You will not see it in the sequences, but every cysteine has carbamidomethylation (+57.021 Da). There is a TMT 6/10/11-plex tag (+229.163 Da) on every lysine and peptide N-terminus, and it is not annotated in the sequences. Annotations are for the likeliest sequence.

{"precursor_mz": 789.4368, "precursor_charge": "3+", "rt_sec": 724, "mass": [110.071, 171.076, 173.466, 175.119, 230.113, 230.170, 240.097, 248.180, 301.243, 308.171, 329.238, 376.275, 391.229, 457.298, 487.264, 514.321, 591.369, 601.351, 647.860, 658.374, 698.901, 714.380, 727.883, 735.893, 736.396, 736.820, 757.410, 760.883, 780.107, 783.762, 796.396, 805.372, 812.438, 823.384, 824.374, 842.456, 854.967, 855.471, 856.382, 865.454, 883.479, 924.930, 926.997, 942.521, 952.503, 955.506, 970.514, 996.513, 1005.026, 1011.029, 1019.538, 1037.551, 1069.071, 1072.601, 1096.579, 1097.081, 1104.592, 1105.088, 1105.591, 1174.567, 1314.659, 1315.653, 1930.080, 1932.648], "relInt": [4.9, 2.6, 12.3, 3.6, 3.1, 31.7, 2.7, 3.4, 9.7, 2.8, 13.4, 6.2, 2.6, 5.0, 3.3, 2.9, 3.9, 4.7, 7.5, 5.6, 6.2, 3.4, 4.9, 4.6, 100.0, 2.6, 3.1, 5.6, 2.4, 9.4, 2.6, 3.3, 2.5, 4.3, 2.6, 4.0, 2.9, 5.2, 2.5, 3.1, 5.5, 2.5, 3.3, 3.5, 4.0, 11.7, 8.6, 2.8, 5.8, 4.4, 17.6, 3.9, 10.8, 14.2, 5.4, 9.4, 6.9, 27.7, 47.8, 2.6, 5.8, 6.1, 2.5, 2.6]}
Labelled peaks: y1 +K (376.28) | y3 +SQ (591.37) | y7 (1072.60) | y10++ +PAR (698.90) | y13++ +PSQ (854.97) | y14++ +G (883.48) | y15++ +S (927.00) | y16++ +G (955.51) | y17++ +Q (1019.54) | b1 +V (329.24) | b2 +Q (457.30) | b3 +G (514.32) | b4 +S (601.35) | b5 +G (658.37) | b7 +PS (842.46) | b8 +Q (970.51) | b11++ +PAR (647.86) | y17-NH3++ (1011.03) | b8-H2O (952.50) | a1 (301.24) | a8 (942.52) | p-NH3+++ (783.76) | whole tag (230.17) | y13++ isotope (855.47)
Best candidate: VQGSGPSQPARPQQQSQK
Certainty: almost certain, 99%
Modifications: only the fixed ones
Mass error: +0.7 ppm
Bonds covered: 10 of 17
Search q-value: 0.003
Protein: Uncharacterized protein (CTHT_0011520, G0S0W9)
Taxon: Chaetomium thermophilum
Order not shown by the fragments: P6-S7, P9-R11, P12-Q15, S16-Q17

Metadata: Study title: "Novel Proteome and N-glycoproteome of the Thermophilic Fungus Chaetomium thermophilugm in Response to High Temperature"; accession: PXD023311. Species sampled: Thermochaetoides thermophila. Experimental condition: strain: CGMCC 3.17990; material: mycelium; medium: CCM medium; time: 3 days growth; temperature: 30, 50 and 55 °C mixed in one TMT set; fraction: 1. The digesting enzyme was trypsin. Instrument: Q Exactive Plus (fragmentation by HCD).